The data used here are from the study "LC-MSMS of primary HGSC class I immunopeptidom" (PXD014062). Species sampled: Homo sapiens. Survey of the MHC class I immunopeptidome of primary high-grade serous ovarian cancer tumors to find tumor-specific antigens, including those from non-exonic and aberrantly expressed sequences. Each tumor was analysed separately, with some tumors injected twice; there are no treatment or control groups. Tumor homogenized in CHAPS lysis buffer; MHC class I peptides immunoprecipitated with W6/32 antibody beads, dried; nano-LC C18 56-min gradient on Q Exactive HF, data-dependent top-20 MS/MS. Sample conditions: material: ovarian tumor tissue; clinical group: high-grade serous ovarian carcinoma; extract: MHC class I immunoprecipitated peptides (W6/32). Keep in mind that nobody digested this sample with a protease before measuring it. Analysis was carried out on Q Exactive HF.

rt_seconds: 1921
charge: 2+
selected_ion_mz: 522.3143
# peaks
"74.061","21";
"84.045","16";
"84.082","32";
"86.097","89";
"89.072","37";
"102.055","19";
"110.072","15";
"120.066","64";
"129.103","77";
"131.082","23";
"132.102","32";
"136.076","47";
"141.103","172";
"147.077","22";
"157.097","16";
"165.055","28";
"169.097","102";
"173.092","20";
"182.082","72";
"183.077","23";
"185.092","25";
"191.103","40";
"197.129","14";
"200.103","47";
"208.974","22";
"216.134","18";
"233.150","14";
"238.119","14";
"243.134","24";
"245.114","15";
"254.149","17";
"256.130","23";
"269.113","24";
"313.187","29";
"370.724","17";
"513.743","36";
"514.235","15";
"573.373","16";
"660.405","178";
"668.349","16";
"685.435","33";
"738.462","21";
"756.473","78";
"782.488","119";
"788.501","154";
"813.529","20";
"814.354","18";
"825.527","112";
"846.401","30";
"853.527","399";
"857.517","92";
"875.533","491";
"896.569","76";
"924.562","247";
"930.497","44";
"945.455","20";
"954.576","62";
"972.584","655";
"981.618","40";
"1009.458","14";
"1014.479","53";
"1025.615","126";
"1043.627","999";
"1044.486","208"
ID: APSKSRLLAT
Certainty: very high, 99%
PTMs: none
Formula: C45H82N14O14
Calculated mass: 1042.6135 Da
Mass error: +0.5 ppm
Intensity explained: 74%
Bonds covered: 8 of 9
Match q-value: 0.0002
Residues whose order the peaks leave open: R6-L7
Marked peaks:
imm. T 74.06
imm. K-NH3 84.08
imm. L/I 86.10
y1-H2O 102.06
y1 120.07
a2 141.10
PS-CO internal 157.10
b2 169.10
y2-H2O 173.09
PS internal 185.09
y2 191.10
SK internal 216.13
b3-H2O 238.12
b3 256.13
PSK internal 313.19
b7 2+ 370.72
y5 573.37
y6 660.41
y7 788.50
a8 825.53
b8 853.53
y8-H2O 857.52
y8 875.53
a9 896.57
b9 924.56
y9-H2O 954.58
y9 972.58
parent 1043.63